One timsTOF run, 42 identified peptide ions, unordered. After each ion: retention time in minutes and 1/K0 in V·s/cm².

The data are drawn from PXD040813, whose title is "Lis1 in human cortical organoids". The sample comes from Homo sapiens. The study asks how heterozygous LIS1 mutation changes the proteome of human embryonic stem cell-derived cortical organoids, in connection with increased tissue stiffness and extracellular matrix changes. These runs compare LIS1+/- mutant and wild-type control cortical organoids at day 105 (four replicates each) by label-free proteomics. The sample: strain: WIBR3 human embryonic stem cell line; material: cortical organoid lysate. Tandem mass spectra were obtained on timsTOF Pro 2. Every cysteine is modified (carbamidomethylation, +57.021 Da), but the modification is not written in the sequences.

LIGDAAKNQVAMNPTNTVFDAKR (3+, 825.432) RT 45.8 min; 1/K0 = 1.007
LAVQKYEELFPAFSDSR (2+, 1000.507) RT 64.8 min; 1/K0 = 1.150
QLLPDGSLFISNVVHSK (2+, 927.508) RT 66.8 min; 1/K0 = 1.195
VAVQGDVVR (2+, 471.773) RT 17.9 min; 1/K0 = 0.779
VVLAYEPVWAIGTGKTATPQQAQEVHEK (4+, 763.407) RT 55.7 min; 1/K0 = 0.992
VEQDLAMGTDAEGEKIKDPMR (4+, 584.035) RT 39.3 min; 1/K0 = 0.875
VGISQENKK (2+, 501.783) RT 3.7 min; 1/K0 = 0.845
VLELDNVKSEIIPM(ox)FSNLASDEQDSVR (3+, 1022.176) RT 74.3 min; 1/K0 = 0.981
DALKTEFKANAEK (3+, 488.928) RT 15.8 min; 1/K0 = 0.786
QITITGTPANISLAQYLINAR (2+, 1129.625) RT 80.9 min; 1/K0 = 1.191
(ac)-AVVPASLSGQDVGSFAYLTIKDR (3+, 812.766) RT 79.9 min; 1/K0 = 1.044
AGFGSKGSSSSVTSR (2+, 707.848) RT 7.8 min; 1/K0 = 0.983
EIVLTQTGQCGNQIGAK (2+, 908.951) RT 35.2 min; 1/K0 = 1.022
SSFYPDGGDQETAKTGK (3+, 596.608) RT 18.8 min; 1/K0 = 0.833
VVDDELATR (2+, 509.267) RT 19.5 min; 1/K0 = 0.821
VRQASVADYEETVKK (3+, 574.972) RT 18.7 min; 1/K0 = 0.824
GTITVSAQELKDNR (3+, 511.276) RT 26.7 min; 1/K0 = 0.819
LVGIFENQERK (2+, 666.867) RT 29.7 min; 1/K0 = 0.962
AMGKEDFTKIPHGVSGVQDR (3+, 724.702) RT 34.0 min; 1/K0 = 0.882
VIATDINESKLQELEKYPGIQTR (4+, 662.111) RT 54.9 min; 1/K0 = 0.875
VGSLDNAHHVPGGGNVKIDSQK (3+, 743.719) RT 21.7 min; 1/K0 = 0.999
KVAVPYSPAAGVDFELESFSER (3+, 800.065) RT 68.2 min; 1/K0 = 0.884
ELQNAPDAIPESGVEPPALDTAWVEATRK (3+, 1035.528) RT 68.0 min; 1/K0 = 1.029
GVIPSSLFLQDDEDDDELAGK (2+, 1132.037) RT 71.5 min; 1/K0 = 1.205
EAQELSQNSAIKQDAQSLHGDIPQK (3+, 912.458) RT 37.7 min; 1/K0 = 1.039
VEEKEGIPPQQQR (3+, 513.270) RT 10.5 min; 1/K0 = 0.749
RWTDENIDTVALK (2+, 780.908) RT 44.2 min; 1/K0 = 0.999
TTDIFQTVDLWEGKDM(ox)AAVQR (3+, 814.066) RT 66.9 min; 1/K0 = 0.925
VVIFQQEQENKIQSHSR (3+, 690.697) RT 24.7 min; 1/K0 = 0.892
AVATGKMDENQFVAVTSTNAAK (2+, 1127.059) RT 39.5 min; 1/K0 = 1.229
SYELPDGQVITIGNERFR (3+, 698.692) RT 58.6 min; 1/K0 = 0.893
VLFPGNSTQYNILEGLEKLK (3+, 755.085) RT 78.0 min; 1/K0 = 0.979
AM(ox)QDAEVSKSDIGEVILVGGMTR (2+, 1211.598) RT 58.4 min; 1/K0 = 1.255
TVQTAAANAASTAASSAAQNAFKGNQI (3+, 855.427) RT 58.2 min; 1/K0 = 1.031
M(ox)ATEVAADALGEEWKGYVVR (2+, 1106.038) RT 59.2 min; 1/K0 = 1.280
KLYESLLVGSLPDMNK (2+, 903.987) RT 62.6 min; 1/K0 = 1.108
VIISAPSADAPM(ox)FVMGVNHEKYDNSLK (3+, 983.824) RT 56.7 min; 1/K0 = 1.034
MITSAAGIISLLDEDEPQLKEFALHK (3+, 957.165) RT 91.3 min; 1/K0 = 1.077
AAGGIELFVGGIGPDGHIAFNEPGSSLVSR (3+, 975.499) RT 79.7 min; 1/K0 = 1.001
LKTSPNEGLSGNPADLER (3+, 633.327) RT 32.7 min; 1/K0 = 0.808
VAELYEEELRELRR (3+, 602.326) RT 47.4 min; 1/K0 = 0.808
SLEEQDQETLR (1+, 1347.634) RT 21.0 min; 1/K0 = 1.524